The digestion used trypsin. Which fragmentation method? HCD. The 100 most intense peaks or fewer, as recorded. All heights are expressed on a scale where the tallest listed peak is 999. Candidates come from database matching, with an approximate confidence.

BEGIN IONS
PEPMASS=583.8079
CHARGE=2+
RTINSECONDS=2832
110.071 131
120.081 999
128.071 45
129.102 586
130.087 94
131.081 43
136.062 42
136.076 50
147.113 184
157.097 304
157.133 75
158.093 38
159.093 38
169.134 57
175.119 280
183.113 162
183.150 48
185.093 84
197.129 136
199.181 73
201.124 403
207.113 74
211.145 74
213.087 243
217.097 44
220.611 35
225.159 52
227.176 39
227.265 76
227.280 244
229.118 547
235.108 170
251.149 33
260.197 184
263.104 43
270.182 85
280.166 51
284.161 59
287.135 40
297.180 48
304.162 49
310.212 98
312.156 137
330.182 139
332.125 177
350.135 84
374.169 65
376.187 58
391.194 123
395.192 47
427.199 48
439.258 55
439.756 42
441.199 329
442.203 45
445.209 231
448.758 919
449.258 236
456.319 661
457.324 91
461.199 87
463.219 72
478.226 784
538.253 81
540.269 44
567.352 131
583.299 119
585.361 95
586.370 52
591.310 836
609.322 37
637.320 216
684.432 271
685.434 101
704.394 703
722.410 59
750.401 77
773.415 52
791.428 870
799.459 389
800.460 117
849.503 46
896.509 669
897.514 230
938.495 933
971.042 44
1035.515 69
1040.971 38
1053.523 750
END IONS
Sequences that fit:
1. IDFSLISSER (confidence 0.99)
Theoretical neutral mass: 1165.5979 Da
Error: +2.9 ppm
Intensity explained: 49%
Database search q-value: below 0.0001
Observed mass: 1165.601 Da
Fragment matches: 120.08 -> imm(F), 158.09 -> y1-NH3, 175.12 -> y1, 199.18 -> LI-CO internal, 201.12 -> a2, 207.11 -> FS-CO internal, 217.10 -> FS-H2O internal, 227.18 -> LI internal, 229.12 -> b2, 235.11 -> FS internal, 263.10 -> DF internal, 287.14 -> y2-NH3, 304.16 -> y2, 332.13 -> DFS-H2O internal, 350.14 -> DFS internal, 374.17 -> y3-NH3, 376.19 -> b3, 391.19 -> y3, 445.21 -> b4-H2O, 461.20 -> y4-NH3, 463.22 -> b4, 478.23 -> y4, 591.31 -> y5, 704.39 -> y6, 773.42 -> y7-H2O, 791.43 -> y7, 938.50 -> y8, 1035.52 -> y9-H2O, 1053.52 -> y9